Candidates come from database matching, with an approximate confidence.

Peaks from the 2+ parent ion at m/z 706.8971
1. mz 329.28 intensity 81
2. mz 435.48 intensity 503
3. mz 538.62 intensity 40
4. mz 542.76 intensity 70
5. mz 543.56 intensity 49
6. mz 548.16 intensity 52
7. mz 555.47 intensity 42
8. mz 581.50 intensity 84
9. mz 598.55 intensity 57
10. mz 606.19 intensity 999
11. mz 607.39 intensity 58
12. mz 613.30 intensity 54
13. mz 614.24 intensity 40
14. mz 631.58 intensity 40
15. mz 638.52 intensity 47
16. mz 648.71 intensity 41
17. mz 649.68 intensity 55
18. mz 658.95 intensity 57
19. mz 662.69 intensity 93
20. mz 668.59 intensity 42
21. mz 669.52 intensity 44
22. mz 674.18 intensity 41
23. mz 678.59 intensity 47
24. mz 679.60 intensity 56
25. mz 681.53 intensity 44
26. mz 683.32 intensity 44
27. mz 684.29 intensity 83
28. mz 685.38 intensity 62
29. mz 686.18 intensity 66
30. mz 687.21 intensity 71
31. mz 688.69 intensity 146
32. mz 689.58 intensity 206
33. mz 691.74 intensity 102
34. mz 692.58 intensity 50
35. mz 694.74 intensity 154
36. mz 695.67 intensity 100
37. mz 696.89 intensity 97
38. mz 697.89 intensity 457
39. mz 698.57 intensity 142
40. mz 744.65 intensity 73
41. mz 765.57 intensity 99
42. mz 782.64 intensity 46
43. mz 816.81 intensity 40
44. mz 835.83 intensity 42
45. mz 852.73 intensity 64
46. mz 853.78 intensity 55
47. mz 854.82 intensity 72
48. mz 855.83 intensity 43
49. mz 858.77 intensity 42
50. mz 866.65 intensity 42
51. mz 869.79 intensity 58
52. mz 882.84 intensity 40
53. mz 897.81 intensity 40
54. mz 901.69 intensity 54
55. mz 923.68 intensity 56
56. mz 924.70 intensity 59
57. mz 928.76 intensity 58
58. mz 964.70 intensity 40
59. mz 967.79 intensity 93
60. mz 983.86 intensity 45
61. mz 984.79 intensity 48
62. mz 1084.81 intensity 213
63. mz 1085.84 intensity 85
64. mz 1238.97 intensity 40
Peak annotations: y11++ = 606.19; y8++ = 435.48; p-H2O++ = 697.89; b10 = 1084.81; y7-NH3 = 765.57; b10 isotope = 1085.84; b7-H2O = 684.29; y3 = 329.28; y5 = 598.55; b6-H2O = 613.30; y7 = 782.64
Match: SDILDSALLRPGR
Est. probability: 0.99
Mods: none | Explained intensity: 44% | Cleavages seen: 5 of 12 | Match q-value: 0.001 | Protein: AAA+ ATPase domain-containing protein (SELMODRAFT_185567, D8T5C2) | Location: 376-388 | Neutral mass: 1411.780 Da | Order taken from the database: S1-D2, I3-D5, A7-L8, L9-R10, P11-R13

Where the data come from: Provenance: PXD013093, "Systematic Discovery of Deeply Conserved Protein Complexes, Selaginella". Sample origin: Selaginella moellendorffii. Experimental condition: run type: fraction series; material: green tissue; extract: native protein extract, size exclusion chromatography; fraction: SEC fraction 20. Proteolysis: trypsin. What were the spectra measured on? Orbitrap Fusion Lumos. MS2 resolution: low (0.5 m/z tolerance).